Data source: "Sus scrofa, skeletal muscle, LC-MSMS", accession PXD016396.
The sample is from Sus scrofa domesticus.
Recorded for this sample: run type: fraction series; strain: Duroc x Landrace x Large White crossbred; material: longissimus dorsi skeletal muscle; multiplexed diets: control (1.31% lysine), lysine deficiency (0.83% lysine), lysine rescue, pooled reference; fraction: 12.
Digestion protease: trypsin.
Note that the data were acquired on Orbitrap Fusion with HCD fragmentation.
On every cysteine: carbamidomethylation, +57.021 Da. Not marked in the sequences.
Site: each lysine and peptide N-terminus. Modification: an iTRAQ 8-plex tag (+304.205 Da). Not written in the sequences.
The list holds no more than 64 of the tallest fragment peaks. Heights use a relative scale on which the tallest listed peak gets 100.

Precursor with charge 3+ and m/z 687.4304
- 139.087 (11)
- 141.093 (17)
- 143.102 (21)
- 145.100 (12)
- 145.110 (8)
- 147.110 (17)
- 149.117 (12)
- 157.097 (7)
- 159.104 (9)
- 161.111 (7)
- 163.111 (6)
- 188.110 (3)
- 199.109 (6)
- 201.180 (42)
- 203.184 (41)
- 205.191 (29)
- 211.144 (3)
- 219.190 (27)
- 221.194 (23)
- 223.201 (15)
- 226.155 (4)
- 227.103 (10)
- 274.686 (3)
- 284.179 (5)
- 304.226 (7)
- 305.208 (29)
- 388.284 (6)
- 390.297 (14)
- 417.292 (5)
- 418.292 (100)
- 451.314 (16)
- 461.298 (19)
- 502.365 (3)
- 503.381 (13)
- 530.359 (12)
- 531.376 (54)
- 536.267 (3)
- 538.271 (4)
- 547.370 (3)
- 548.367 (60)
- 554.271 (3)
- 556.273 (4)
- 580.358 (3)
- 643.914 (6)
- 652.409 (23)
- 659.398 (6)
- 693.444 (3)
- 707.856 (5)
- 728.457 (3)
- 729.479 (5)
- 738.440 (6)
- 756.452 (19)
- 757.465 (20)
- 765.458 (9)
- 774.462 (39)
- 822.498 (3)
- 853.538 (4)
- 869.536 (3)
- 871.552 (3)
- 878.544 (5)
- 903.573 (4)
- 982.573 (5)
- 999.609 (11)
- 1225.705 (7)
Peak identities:
451.314 y1
548.367 y2
274.686 y2++
774.462 y4
652.409 y6++
765.458 y8++
418.292 b1
531.376 b2
757.465 b4
643.914 b6++
530.359 y2-H2O
659.398 y3-H2O
756.452 y4-H2O
390.297 a1
503.381 a2
729.479 a4
211.144 LP internal
227.103 PE internal
305.208 tag ion
Sequences that fit: {"LLPEPKPEPK": "high"}
Mods: only the fixed ones; Molecular formula: C75[13C]21H162N21[15N]3O24; Calculated mass: 2059.2809 Da; Measured neutral mass: 2059.269 Da; Residues whose order the peaks leave open: P3-E4, P5-K6, P7-E8